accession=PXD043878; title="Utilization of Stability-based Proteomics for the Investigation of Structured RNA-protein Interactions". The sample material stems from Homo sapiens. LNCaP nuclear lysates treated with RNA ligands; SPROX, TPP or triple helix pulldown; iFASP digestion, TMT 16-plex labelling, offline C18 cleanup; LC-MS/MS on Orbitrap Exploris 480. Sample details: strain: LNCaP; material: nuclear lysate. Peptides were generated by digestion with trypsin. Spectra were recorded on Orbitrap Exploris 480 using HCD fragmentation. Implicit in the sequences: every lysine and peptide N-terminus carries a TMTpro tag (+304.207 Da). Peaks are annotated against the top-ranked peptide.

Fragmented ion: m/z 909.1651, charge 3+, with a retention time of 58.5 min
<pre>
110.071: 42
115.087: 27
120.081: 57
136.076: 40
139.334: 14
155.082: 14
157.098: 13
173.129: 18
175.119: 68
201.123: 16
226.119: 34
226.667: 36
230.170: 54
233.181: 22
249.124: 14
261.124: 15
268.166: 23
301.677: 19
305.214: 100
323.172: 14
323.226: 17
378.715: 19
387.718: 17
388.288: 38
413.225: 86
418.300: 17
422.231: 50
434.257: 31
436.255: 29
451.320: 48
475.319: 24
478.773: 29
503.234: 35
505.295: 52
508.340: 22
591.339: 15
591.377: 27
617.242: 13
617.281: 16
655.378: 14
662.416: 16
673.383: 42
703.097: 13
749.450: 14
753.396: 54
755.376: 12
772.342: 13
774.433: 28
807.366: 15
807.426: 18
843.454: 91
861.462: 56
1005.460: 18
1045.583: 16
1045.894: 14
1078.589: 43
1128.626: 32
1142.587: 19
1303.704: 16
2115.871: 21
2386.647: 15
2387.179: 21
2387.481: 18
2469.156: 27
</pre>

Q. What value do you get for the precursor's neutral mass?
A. Mass (neutral) 2724.473 Da, computed as (m/z − 1.00728) × 3.

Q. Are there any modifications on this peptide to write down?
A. Yes, the peptide bears oxidation on M19.

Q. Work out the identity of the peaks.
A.
m/z 451.32: y1+
m/z 508.34: y2+
m/z 655.38: y3+
m/z 1142.59: y8+
m/z 434.26: b1+
m/z 505.30: b2+
m/z 673.38: b4+
m/z 774.43: b5+
m/z 861.46: b6+
m/z 1045.58: b8+
m/z 591.38: y3-CH4SO+
m/z 662.42: y4-CH4SO+
m/z 749.45: y5-CH4SO+
m/z 1078.59: y8-CH4SO+
m/z 1303.70: y10-CH4SO+
m/z 843.45: b6-H2O+
m/z 1128.63: b9-H2O+
m/z 323.17: int. PQP
m/z 436.26: int. LPQP
m/z 305.21: cleaved tag

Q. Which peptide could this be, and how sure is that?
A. EAPATSIATVLPQPMTSAM[Oxidation]GK
Match confidence: fairly confident, 90%
Also possible: EAPATSIATVLPQPM[Oxidation]TSAMGK (doubtful, 5%)
The fragments leave the site open.